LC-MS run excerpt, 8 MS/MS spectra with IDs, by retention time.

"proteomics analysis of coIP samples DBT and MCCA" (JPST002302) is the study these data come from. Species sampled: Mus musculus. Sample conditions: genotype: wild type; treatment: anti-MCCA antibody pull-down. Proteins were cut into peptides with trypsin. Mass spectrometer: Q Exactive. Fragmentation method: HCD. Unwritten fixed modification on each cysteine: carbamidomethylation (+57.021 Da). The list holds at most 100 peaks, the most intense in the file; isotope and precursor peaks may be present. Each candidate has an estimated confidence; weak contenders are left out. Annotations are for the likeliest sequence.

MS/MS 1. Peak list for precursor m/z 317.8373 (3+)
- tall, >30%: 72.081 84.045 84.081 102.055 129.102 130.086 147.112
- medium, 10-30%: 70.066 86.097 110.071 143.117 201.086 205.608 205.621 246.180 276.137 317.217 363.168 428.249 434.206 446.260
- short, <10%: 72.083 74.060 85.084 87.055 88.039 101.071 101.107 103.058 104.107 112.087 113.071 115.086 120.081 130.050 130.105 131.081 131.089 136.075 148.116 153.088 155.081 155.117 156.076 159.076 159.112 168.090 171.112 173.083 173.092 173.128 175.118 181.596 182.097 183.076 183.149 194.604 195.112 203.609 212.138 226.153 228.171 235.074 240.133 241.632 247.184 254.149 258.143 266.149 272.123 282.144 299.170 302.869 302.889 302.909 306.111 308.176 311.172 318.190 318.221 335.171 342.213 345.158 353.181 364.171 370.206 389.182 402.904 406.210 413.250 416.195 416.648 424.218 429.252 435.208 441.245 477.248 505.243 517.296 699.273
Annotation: y1 (147.11) | y1++ (74.06) | y2 (246.18) | y3++ (159.11) | y4 (446.26) | y5 (517.30) | b2 (276.14) | b3 (363.17) | b4 (434.21) | b5 (505.24) | y1-H2O (129.10) | y1-NH3 (130.09) | y2-H2O (228.17) | y4-H2O (428.25) | b2-CH4SO (212.14) | b3-CH4SO (299.17) | b3-H2O (345.16) | b3-H2O++ (173.08) | b4-CH4SO (370.21) | b4-H2O (416.20) | b5-CH4SO (441.25) | a1 (101.11) | a3 (335.17) | a4 (406.21) | a5 (477.25) | internal AAE (272.12) | internal M[Oxidation]SA (306.11) | immonium V (72.08) | immonium E-H2O (84.05) | immonium K-NH3 (84.08) | immonium E (102.06) | immonium K-NH3 M+1 (85.08) | immonium E M+1 (103.06) | y1-H2O M+1 (130.11) | y1-NH3 M+1 (131.09) | y1 M+1 (148.12) | y2 M+1 (247.18) | b3 M+1 (364.17) | y4-H2O M+1 (429.25) | b4 M+1 (435.21)
Proposed peptide: KM[Oxidation]SAAEAVK picked at isotope +1, firm
Molecular formula: C39H71N11O14S | Stretches of unproven order: K1-M2

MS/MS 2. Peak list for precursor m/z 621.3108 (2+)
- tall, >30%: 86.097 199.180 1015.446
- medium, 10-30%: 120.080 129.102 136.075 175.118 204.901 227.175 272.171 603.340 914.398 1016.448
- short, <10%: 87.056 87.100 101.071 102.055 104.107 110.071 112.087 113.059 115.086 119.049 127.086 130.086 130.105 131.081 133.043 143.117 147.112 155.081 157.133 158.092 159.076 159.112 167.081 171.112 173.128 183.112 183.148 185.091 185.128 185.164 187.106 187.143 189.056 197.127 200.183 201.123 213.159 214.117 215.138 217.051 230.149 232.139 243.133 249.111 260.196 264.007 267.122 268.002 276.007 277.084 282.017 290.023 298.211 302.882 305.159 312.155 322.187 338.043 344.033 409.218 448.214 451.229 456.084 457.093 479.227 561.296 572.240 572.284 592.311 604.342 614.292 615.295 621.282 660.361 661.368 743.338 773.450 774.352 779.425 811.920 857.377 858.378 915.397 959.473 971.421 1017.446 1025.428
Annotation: y1 (175.12) | y2 (322.19) | y3 (451.23) | y4 (614.29) | y5 (743.34) | y6 (857.38) | y7 (914.40) | y8 (1015.45) | b2 (227.18) | y1-NH3 (158.09) | y2-NH3 (305.16) | a2 (199.18) | internal TG-CO (131.08) | internal TG (159.08) | internal IT-CO (187.14) | internal IT-H2O (197.13) | internal IT (215.14) | immonium L/I (86.10) | immonium N (87.06) | immonium E (102.06) | immonium R-NH3 (112.09) | immonium F (120.08) | immonium Y (136.08) | immonium L/I M+1 (87.10) | a2 M+1 (200.18) | y4 M+1 (615.30) | y6 M+1 (858.38) | y7 M+1 (915.40) | y8 M+1 (1016.45) | y8 M+2 (1017.45)
Proposed peptide: LITGNEYQ[Deamidated]FR, firm
Molecular formula: C56H84N14O18 | Stretches of unproven order: none

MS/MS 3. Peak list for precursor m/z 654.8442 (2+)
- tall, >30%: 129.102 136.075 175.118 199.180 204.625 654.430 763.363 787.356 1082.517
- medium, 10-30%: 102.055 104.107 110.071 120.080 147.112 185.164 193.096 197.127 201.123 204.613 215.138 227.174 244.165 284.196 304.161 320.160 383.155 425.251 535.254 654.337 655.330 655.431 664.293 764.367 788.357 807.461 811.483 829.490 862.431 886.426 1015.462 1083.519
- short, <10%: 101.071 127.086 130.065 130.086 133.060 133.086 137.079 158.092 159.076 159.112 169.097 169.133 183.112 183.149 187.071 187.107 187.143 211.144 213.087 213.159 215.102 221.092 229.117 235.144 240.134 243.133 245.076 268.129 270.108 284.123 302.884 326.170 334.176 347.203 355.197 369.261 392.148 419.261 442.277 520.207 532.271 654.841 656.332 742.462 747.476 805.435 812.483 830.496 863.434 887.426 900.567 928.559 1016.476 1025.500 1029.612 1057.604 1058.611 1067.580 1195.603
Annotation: y1 (147.11) | y2 (244.17) | y4 (535.25) | y5 (664.29) | y6 (763.36) | y7 (862.43) | y8 (1025.50) | y9 (1082.52) | y10 (1195.60) | b2 (227.17) | b3 (284.20) | y1-H2O (129.10) | y1-NH3 (130.09) | y3-NH3 (355.20) | a2 (199.18) | precursor++ (654.84) | internal GYV (320.16) | internal LGY (334.18) | internal VEM[Dioxidation] (392.15) | internal VEM[Dioxidation]Q (520.21) | immonium Q (101.07) | immonium E (102.06) | immonium Y (136.08) | immonium Y M+1 (137.08) | y6 M+1 (764.37) | y7 M+1 (863.43) | y9 M+1 (1083.52)
Proposed peptide: ILGYVVEM[Dioxidation]QPK, good
Molecular formula: C59H97N13O18S | Stretches of unproven order: M8-Q9

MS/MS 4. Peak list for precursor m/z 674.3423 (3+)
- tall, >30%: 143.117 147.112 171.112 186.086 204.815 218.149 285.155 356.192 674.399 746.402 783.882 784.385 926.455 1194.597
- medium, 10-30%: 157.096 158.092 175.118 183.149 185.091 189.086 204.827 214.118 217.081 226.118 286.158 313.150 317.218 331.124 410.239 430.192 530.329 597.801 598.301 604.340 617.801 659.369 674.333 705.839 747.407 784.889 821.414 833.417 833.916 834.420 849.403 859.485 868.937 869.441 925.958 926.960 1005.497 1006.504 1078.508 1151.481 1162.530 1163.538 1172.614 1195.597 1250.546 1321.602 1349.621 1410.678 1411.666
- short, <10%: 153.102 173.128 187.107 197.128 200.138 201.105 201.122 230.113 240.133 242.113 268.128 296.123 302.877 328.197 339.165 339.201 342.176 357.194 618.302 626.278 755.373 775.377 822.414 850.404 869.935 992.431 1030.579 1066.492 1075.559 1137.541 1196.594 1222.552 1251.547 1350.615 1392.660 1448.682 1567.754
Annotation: y1 (147.11) | y2 (218.15) | y3 (317.22) | y5 (530.33) | y6 (659.37) | y7 (746.40) | y8 (859.49) | y10 (1075.56) | y11 (1172.61) | y13 (1410.68) | y13++ (705.84) | y14++ (755.37) | y15++ (783.88) | y16++ (833.42) | y17++ (868.94) | y18++ (925.96) | b2 (171.11) | b3 (285.16) | b4 (356.19) | b9 (849.40) | b12 (1162.53) | y2-H2O (200.14) | y2-NH3 (201.12) | y13-H2O (1392.66) | b2-H2O (153.10) | b3-NH3 (268.13) | b4-NH3 (339.17) | a2 (143.12) | a4 (328.20) | a9 (821.41) | internal VG (157.10) | internal NA-CO (158.09) | internal PS (185.09) | internal NA (186.09) | internal VS (187.11) | internal SE-CO (189.09) | internal VN (214.12) | internal SE (217.08) | internal SEN (331.12) | internal NAVG (342.18) | internal SENV (430.19) | b3 M+1 (286.16) | b4 M+1 (357.19) | y7 M+1 (747.41) | y15++ M+1 (784.39) | y15++ M+2 (784.89) | a9 M+1 (822.41) | y16++ M+1 (833.92) | y16++ M+2 (834.42) | b9 M+1 (850.40) | y17++ M+1 (869.44) | y17++ M+2 (869.94) | y18++ M+1 (926.46) | y18++ M+2 (926.96) | b12 M+1 (1163.54)
Proposed peptide: AVNAVGVSEPSEISENVVAK plus a sodium ion in place of a proton (+21.982 Da), site not determined, good

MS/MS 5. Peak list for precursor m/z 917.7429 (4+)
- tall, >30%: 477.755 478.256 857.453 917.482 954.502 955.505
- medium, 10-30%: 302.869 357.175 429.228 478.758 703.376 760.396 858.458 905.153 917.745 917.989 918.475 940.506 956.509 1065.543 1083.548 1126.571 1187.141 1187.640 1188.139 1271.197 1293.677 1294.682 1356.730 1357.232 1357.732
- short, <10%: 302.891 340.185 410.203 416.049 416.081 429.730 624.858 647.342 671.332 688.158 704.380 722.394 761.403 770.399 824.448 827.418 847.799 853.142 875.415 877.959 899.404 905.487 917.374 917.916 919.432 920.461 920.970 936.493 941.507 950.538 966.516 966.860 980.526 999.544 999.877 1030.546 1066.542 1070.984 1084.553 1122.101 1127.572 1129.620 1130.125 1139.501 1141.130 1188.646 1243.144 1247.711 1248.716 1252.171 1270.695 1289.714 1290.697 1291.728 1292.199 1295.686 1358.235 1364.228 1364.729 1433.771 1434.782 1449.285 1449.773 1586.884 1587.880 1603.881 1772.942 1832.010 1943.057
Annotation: y6 (703.38) | y7 (760.40) | y8 (857.45) | y8++ (429.23) | y9 (954.50) | y9++ (477.76) | y10 (1083.55) | y12 (1293.68) | y12++ (647.34) | y21++ (1122.10) | y24++ (1270.70) | b6 (671.33) | b7 (770.40) | b8 (827.42) | b9 (940.51) | b11 (1126.57) | b19++ (980.53) | b22++ (1129.62) | b23++ (1187.14) | b25++ (1292.20) | b26++ (1356.73) | y9-H2O (936.49) | y10-H2O (1065.54) | internal PIE (340.19) | internal GIGE (357.18) | internal PPTN (410.20) | y8++ M+1 (429.73) | y9++ M+1 (478.26) | y9++ M+2 (478.76) | y6 M+1 (704.38) | y7 M+1 (761.40) | y8 M+1 (858.46) | b9 M+1 (941.51) | y9 M+1 (955.51) | y9 M+2 (956.51) | y10-H2O M+1 (1066.54) | y10 M+1 (1084.55) | b11 M+1 (1127.57) | b22++ M+1 (1130.13) | b23++ M+1 (1187.64) | b23++ M+2 (1188.14) | b23++ M+3 (1188.65) | y24++ M+1 (1271.20) | y12 M+1 (1294.68) | y12 M+2 (1295.69) | b26++ M+1 (1357.23) | b26++ M+2 (1357.73) | b26++ M+3 (1358.24)
Proposed peptide: VKAENEVGIGEPSLPSRPVVAKDPIEPPGPPTNFK picked at isotope +2, good
Molecular formula: C165H265N43O51 | Stretches of unproven order: V1-E6, G10-E11, P12-L14, P15-V19, V20-K22, P24-I25, P30-K35

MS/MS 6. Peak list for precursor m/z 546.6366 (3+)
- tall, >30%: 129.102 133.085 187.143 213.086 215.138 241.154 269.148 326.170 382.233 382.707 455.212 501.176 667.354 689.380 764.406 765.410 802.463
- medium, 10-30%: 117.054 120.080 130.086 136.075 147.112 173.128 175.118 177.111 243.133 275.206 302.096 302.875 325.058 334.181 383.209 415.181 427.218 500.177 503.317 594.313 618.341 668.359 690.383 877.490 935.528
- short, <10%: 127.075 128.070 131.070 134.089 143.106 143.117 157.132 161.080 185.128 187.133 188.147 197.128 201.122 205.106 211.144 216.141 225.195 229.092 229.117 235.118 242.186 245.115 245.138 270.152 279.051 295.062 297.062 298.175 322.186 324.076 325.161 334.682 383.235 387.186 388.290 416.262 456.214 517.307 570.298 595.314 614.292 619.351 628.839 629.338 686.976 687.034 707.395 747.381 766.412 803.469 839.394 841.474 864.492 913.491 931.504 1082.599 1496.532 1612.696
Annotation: y1 (147.11) | y2 (275.21) | y3 (388.29) | y4 (503.32) | y5 (618.34) | y6 (689.38) | y7 (802.46) | y8 (931.50) | y11++ (628.84) | b2 (269.15) | b3 (382.23) | b5 (594.31) | b6 (707.40) | y1-H2O (129.10) | y1-NH3 (130.09) | y8-H2O (913.49) | a2 (241.15) | internal ADD (302.10) | internal IPD (326.17) | internal LADD (415.18) | internal EIPD (455.21) | b2 M+1 (270.15) | b3 M+1 (383.24) | internal EIPD M+1 (456.21) | b5 M+1 (595.31) | y11++ M+1 (629.34) | y6 M+1 (690.38) | y7 M+1 (803.47)
Proposed peptide: [Delta:H(2)C(2)]-LEIPDLELADDLKK, good
Stretches of unproven order: L1-E2, P4-D5

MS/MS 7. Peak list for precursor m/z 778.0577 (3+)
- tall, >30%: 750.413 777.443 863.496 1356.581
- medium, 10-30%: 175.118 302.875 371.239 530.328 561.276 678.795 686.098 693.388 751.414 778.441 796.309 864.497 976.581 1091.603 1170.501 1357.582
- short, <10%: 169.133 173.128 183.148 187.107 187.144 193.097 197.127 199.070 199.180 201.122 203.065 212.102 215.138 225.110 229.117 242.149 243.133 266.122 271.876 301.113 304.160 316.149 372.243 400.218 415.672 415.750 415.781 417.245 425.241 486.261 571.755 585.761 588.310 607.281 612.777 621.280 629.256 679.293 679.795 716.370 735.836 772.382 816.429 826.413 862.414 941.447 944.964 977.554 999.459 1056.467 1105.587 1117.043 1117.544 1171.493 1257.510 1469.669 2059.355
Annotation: y1 (175.12) | y2 (304.16) | y3 (417.25) | y4 (530.33) | y5 (693.39) | y6 (750.41) | y7 (863.50) | y8 (976.58) | y9 (1091.60) | y20++ (1117.04) | b2 (187.11) | b4 (561.28) | b7 (826.41) | b8 (941.45) | b9 (1056.47) | b11 (1170.50) | b11++ (585.76) | b12++ (621.28) | b13 (1356.58) | b13++ (678.80) | b14 (1469.67) | y3-NH3 (400.22) | precursor-NH3+++ (772.38) | internal DI-CO (201.12) | internal LE-CO (215.14) | internal DI (229.12) | internal LE (243.13) | internal DGGA (301.11) | b13++ M+1 (679.29) | b13++ M+2 (679.80) | y6 M+1 (751.41) | y7 M+1 (864.50) | y20++ M+1 (1117.54) | b13 M+1 (1357.58)
Proposed peptide: VSW[Dioxidation]RPPADDGGADILGYILER, good
Molecular formula: C103H158N28O34 | Stretches of unproven order: W3-R4, P5-A7

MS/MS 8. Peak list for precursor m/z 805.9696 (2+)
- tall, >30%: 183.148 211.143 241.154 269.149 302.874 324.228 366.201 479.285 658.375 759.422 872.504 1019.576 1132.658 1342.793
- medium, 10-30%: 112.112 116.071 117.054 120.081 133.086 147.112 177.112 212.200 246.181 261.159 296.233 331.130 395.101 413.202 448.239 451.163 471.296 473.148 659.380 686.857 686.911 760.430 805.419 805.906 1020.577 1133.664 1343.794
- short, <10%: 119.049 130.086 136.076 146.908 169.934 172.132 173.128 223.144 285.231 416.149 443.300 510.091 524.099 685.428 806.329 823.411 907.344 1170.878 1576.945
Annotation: y1 (147.11) | y2 (246.18) | y4 (448.24) | y6 (658.38) | y7 (759.42) | y8 (872.50) | y9 (1019.58) | y10 (1132.66) | y12 (1342.79) | b2 (269.15) | b3 (366.20) | b4 (479.29) | y1-NH3 (130.09) | a2 (241.15) | internal LP-CO (183.15) | internal LP (211.14) | internal IF (261.16) | internal LPL (324.23) | internal PLSD (413.20) | internal PLIF (471.30) | internal PLIFIT (685.43) | immonium F (120.08) | y6 M+1 (659.38) | y7 M+1 (760.43) | y9 M+1 (1020.58) | y10 M+1 (1133.66) | y12 M+1 (1343.79)
Proposed peptide: [Delta:H(2)C(2)]-ELPLIFITPLSDVK, good
Stretches of unproven order: E1-L2, P9-L10, S11-D12